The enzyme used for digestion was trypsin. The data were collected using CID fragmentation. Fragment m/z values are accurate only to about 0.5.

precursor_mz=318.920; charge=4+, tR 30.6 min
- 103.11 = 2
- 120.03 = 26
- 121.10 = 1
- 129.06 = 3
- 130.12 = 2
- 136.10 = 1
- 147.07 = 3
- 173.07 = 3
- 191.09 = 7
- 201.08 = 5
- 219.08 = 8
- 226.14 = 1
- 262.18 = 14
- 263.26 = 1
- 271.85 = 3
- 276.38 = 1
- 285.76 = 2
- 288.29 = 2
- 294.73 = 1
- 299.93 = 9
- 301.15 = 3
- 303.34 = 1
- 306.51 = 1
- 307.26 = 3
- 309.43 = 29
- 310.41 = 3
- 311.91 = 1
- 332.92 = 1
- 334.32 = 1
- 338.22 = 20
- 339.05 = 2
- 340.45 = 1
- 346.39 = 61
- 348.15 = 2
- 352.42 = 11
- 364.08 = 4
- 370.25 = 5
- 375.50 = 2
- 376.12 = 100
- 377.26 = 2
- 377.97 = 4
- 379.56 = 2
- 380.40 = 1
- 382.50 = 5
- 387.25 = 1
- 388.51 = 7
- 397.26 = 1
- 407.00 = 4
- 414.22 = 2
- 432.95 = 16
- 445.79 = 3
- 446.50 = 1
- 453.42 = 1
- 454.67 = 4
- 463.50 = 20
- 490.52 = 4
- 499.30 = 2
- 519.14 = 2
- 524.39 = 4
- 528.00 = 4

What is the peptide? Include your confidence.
{"FAELHGLKDDK": "99%"}

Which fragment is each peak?
- y1+, 147.07
- y2+, 262.18
- y8++, 463.50
- y9++, 528.00
- y9+++, 352.42
- b2+, 219.08
- b5++, 299.93
- y9-H2O+++, 346.39
- a2+, 191.09
- y8+++ or y5++, 309.43
- y6++ or b9+++, 338.22
- F immonium, 120.03

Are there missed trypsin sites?
n = 1; after K8.